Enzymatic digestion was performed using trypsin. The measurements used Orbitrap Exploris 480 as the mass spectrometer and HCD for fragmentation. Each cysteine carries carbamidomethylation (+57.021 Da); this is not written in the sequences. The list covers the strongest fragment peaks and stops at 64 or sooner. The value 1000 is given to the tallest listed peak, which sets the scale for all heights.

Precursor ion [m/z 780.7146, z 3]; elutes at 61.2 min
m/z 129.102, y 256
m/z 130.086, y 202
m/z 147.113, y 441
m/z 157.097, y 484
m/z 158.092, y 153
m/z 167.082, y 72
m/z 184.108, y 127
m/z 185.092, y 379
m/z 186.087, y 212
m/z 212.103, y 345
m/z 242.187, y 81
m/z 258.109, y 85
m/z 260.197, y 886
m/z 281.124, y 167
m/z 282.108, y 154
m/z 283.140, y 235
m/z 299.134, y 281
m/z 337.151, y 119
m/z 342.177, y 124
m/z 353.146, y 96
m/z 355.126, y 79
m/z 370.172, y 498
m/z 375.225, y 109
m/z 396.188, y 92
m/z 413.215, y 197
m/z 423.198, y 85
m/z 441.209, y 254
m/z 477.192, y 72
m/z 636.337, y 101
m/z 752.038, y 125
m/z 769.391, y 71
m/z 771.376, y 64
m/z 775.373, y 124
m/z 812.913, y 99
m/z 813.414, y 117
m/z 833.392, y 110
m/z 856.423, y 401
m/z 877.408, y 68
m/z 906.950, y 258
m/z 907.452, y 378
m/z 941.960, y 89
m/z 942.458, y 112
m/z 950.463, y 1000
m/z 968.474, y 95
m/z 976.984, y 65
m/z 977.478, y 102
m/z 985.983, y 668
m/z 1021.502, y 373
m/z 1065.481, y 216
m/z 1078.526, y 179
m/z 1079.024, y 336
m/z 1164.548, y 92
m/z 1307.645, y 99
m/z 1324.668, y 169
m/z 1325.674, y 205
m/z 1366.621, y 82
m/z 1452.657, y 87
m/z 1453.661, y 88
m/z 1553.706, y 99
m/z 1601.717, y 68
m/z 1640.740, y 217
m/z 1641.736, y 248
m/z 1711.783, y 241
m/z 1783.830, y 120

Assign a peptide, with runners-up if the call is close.
SPNAASTSSNVTMTRGAANFDIK (confident)

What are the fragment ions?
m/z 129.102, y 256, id y1-H2O
m/z 130.086, y 202, id y1-NH3
m/z 147.113, y 441, id y1
m/z 157.097, y 484, id a2
m/z 158.092, y 153, id NA-CO internal
m/z 167.082, y 72, id b2-H2O
m/z 184.108, y 127, id PN-CO internal
m/z 185.092, y 379, id b2
m/z 186.087, y 212, id NA internal
m/z 212.103, y 345, id PN internal
m/z 242.187, y 81, id y2-H2O
m/z 258.109, y 85, id ?
m/z 260.197, y 886, id y2
m/z 281.124, y 167, id b3-H2O
m/z 282.108, y 154, id b3-NH3
m/z 283.140, y 235, id PNA internal
m/z 299.134, y 281, id b3
m/z 337.151, y 119, id ?
m/z 342.177, y 124, id a4
m/z 353.146, y 96, id b4-NH3
m/z 355.126, y 79, id ?
m/z 370.172, y 498, id b4
m/z 375.225, y 109, id y3
m/z 396.188, y 92, id ?
m/z 413.215, y 197, id a5
m/z 423.198, y 85, id b5-H2O
m/z 441.209, y 254, id b5
m/z 477.192, y 72, id ?
m/z 636.337, y 101, id y5
m/z 752.038, y 125, id ?
m/z 769.391, y 71, id y14²⁺
m/z 771.376, y 64, id ?
m/z 775.373, y 124, id ?
m/z 812.913, y 99, id y15²⁺
m/z 813.414, y 117, id y15²⁺ iso1
m/z 833.392, y 110, id ?
m/z 856.423, y 401, id y16²⁺
m/z 877.408, y 68, id ?
m/z 906.950, y 258, id y17²⁺
m/z 907.452, y 378, id y17²⁺ iso1
m/z 941.960, y 89, id y18-NH3²⁺
m/z 942.458, y 112, id y18-NH3²⁺ iso1
m/z 950.463, y 1000, id y18²⁺
m/z 968.474, y 95, id ?
m/z 976.984, y 65, id y19-H2O²⁺
m/z 977.478, y 102, id y19-NH3²⁺
m/z 985.983, y 668, id y19²⁺
m/z 1021.502, y 373, id y20²⁺
m/z 1065.481, y 216, id ?
m/z 1078.526, y 179, id y21²⁺
m/z 1079.024, y 336, id y21²⁺ iso1
m/z 1164.548, y 92, id ?
m/z 1307.645, y 99, id y12-NH3
m/z 1324.668, y 169, id y12
m/z 1325.674, y 205, id y12 iso1
m/z 1366.621, y 82, id ?
m/z 1452.657, y 87, id ?
m/z 1453.661, y 88, id ?
m/z 1553.706, y 99, id ?
m/z 1601.717, y 68, id ?
m/z 1640.740, y 217, id ?
m/z 1641.736, y 248, id ?
m/z 1711.783, y 241, id ?
m/z 1783.830, y 120, id ?

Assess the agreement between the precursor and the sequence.
The theoretical value, m/z 780.7131, yields a relative error of +1.9 ppm.

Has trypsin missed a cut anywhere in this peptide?
1, after R15.

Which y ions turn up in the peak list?
y1, y2, y3, y5, y12, y14, y15, y16, y17, y18, y19, y20 and y21.